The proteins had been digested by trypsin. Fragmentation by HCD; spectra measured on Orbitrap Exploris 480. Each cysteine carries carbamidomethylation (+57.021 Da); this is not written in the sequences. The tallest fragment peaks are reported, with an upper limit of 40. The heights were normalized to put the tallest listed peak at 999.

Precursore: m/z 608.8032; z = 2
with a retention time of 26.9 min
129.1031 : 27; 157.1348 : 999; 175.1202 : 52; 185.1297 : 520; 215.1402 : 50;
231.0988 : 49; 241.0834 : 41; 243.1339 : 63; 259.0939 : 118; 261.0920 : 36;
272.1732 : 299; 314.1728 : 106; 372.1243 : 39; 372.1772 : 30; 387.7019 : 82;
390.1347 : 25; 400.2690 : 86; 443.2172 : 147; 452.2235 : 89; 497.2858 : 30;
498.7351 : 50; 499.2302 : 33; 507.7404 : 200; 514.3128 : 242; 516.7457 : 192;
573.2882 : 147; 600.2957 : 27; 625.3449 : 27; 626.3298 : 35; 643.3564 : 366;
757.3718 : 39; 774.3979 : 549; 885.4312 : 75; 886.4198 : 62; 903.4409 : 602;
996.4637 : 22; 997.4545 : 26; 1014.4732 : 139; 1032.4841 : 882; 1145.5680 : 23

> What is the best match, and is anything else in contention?
ALEEMENKPR
Reliability: 99%

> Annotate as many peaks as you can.
157.1348: a2, 1032.4841: y8, 903.4409: y7, 774.3979: y6, 185.1297: b2, 643.3564: y5, 272.1732: y2, 514.3128: y4, 507.7404: y8-18^2, 516.7457: y8^2, 443.2172: b4, 573.2882: y9^2, 1014.4732: y8-18, 259.0939: int(EE), 314.1728: b3, 452.2235: y7^2, 400.2690: y3, 387.7019: y6^2, 885.4312: y7-18, 243.1339: int(LE), 886.4198: y7-17, 175.1202: y1, 215.1402: int(LE-28), 231.0988: int(EE-28), 241.0834: int(EE-18), 372.1243: int(EEM-18), 757.3718: y6-17, 261.0920: int(EM), 626.3298: y5-17, 372.1772: int(LEE), 497.2858: y4-17, 600.2957: precursor-17^2, 625.3449: y5-18, 390.1347: int(EEM), 1145.5680: y9

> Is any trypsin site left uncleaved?
Missed cleavages: none.